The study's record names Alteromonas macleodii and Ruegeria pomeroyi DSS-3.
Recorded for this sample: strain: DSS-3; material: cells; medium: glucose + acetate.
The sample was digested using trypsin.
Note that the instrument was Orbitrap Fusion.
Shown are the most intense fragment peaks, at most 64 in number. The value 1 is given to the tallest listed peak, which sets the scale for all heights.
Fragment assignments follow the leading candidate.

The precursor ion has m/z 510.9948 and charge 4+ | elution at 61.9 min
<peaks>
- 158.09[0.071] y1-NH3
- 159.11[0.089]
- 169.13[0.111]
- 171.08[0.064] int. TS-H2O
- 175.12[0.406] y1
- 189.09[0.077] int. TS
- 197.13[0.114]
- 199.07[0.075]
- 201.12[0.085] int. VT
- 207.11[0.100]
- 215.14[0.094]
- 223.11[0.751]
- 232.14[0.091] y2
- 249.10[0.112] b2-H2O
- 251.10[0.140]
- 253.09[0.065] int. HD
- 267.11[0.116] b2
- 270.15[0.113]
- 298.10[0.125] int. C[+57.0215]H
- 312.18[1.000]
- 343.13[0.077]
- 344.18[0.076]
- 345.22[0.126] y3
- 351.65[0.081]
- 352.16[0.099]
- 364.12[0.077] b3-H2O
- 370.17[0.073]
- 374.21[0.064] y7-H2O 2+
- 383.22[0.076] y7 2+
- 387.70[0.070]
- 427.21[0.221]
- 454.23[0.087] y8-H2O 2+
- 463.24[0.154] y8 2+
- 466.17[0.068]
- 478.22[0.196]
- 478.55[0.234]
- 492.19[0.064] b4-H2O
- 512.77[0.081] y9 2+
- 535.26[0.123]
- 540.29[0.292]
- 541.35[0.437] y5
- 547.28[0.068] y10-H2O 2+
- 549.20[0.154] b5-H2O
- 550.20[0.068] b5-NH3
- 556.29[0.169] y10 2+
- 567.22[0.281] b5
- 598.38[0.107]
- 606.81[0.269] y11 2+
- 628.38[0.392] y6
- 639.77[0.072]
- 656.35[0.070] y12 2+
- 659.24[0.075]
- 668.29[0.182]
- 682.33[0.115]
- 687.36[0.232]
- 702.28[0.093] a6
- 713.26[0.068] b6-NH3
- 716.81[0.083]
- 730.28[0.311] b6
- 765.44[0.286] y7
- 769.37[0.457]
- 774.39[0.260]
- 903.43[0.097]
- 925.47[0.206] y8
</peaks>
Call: EHDQGYVTSVC[+57.0215]HSPVLGR, 99%
Mods: carbamidomethylation on C11; Chemical formula: C86H133N27O29S; Calculated monoisotopic mass: 2039.9483 Da; Mass error: +0.9 ppm; Explained intensity: 45%; Bond coverage: 13 of 17; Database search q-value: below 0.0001; Protein: Sarcosine oxidase, alpha subunit family (SPO1746, Q5LSM1); Species: Ruegeria pomeroyi; Observed mass: 2039.950 Da
Another precursor seems to contribute: VPGGGTC[+57.0215]ESFLDHR/3 at m/z 511.24, with b2 197.13, y2 312.18, y3 427.21, y4 540.29, y5 687.36, y6 774.39, y7 903.43